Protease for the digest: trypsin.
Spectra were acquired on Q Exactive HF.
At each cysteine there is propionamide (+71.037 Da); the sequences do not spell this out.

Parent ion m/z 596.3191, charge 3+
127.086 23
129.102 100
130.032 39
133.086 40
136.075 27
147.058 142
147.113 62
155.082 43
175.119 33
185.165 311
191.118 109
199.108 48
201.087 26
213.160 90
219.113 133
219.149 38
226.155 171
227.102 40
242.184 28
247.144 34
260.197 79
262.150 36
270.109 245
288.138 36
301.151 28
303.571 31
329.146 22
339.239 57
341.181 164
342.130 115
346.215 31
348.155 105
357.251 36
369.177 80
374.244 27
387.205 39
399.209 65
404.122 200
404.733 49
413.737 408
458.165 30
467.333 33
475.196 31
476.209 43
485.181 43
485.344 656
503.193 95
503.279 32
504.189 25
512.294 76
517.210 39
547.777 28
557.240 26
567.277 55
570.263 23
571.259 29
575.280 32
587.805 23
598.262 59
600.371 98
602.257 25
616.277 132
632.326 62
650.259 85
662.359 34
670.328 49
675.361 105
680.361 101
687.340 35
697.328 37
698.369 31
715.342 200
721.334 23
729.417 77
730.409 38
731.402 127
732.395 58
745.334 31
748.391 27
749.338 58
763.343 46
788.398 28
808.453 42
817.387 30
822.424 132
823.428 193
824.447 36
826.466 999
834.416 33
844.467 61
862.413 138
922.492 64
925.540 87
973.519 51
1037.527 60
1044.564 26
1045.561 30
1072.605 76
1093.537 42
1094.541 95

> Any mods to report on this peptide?
None.

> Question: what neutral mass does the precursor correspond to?
Take the m/z, subtract 1.00728, multiply what remains by 3, and you get 1785.935 Da.

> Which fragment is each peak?
y1 (147.113); y2 (260.197); y4 (485.344); y5 (600.371); y6 (729.417); y7 (826.466); y7(2+) (413.737); y8 (925.540); y9 (1072.605); b2 (213.160); b3 (387.205); b6 (616.277); b7 (715.342); b8 (862.413); y1-H2O (129.102); y2-H2O (242.184); y4-H2O (467.333); y7-H2O (808.453); y7-H2O(2+) (404.733); b6-H2O (598.262); b7-H2O (697.328); a2 (185.165); a8 (834.416); internal PE-CO (199.108); internal VF-CO (219.149); internal PK (226.155); internal PE (227.102); internal VF (247.144); internal LC (288.138); internal GGDV (329.146); internal PKL (339.239); internal DPK (341.181); internal PED (342.130); internal VFV (346.215); internal CGGD (404.122); internal PEDPK (567.277); internal PEDPKL (680.361)

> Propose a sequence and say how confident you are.
VLCGGDVFVPEDPKLK
Conf.: near certain
Likely interfering peptide: FAEIVEENLK/2 at m/z 596.32, with b2 (219.113); b3 (348.155); y4 (503.279); y5 (632.326); y8 (973.519); y9 (1044.564)